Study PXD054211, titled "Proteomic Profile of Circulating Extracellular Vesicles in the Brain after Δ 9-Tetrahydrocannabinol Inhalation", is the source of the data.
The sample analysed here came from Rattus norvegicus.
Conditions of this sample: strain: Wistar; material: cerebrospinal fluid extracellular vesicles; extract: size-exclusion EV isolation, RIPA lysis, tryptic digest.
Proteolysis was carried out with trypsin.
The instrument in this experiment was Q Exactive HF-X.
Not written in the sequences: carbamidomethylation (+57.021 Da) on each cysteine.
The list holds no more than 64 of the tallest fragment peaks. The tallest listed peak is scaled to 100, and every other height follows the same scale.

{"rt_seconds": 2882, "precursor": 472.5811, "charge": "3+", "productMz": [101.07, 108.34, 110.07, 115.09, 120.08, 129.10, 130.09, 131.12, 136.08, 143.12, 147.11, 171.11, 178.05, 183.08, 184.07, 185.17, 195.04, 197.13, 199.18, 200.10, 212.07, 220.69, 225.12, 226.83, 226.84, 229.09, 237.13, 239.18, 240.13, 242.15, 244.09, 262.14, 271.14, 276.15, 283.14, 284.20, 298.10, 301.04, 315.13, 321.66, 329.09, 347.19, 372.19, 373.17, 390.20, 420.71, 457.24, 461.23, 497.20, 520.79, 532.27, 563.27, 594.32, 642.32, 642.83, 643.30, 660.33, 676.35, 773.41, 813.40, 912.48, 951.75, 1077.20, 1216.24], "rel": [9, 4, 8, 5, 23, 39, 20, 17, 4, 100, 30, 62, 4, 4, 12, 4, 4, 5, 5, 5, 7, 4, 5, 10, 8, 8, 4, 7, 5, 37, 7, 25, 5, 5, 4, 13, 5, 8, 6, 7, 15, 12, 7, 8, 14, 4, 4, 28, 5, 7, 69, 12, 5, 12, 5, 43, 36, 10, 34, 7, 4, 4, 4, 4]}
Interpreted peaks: y1 147.11 | y2 262.14 | y3 390.20 | y4 461.23 | y5 532.27 | y6 660.33 | y7 773.41 | b6 642.32 | b6++ 321.66 | y1-H2O 129.10 | y1-NH3 130.09 | y3-H2O 372.19 | y3-NH3 373.17 | y6-NH3 643.30 | b3-H2O 298.10 | internal QAA 271.14 | internal GLL 284.20 | internal AQD 315.13 | imm. Q 101.07
Interpretation: DEARGLLQAAQDK via the M+1 peak
Probability: 99%
Lower-ranked matches: none found
Modified residues: none
Elemental formula: C58H99N19O22
Cleavages seen: 7 of 12
Taxon: Rattus norvegicus
Residues the ladder does not order: D1-L6